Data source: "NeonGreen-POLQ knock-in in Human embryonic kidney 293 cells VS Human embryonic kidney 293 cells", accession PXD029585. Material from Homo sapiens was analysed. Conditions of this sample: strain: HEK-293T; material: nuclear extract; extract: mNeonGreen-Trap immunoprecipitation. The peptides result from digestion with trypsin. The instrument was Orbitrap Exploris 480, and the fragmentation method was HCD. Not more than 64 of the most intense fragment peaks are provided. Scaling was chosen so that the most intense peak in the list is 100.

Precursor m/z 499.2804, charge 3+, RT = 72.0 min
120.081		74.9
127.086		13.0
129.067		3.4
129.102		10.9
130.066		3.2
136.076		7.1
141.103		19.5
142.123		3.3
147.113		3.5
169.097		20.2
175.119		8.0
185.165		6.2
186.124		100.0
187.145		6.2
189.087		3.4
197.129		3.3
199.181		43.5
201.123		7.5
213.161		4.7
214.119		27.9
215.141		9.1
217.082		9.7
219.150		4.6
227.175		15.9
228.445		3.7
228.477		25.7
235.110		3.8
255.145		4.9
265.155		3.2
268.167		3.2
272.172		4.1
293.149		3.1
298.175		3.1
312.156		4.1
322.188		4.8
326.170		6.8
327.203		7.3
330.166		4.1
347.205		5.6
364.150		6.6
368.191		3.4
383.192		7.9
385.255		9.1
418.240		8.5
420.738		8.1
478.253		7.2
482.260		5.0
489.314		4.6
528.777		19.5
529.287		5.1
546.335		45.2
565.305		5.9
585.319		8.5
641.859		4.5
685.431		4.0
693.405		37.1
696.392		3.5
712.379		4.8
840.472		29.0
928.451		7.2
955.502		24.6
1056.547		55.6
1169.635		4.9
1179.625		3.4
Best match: NVLITDFFGSVRK [99%]
Calculated monoisotopic mass: 1494.8195 Da | Mass error: -0.1 ppm | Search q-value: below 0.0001 | Taxon: Homo sapiens | Observed mass: 1494.819 Da | Stretches of unproven order: N1-V2, S10-R12
Assigned peaks: 120.081 immonium F, 129.102 y1-18, 147.113 y1, 185.165 VL-28 internal, 186.124 a2, 187.145 IT-28 internal, 189.087 TD-28 internal, 197.129 IT-18 internal, 199.181 LI-28 internal, 213.161 VL internal, 214.119 b2, 215.141 IT internal, 217.082 TD internal, 227.175 LI internal, 265.155 y5-17(2+), 312.156 ITD-18 internal, 327.203 b3, 330.166 ITD internal, 347.205 y6(2+), 364.150 TDF internal, 385.255 y3-17, 420.738 y7(2+), 478.253 y8(2+), 489.314 y4, 528.777 y9(2+), 546.335 y5, 585.319 y10(2+), 641.859 y11(2+), 693.405 y6, 840.472 y7, 955.502 y8, 1056.547 y9, 1169.635 y10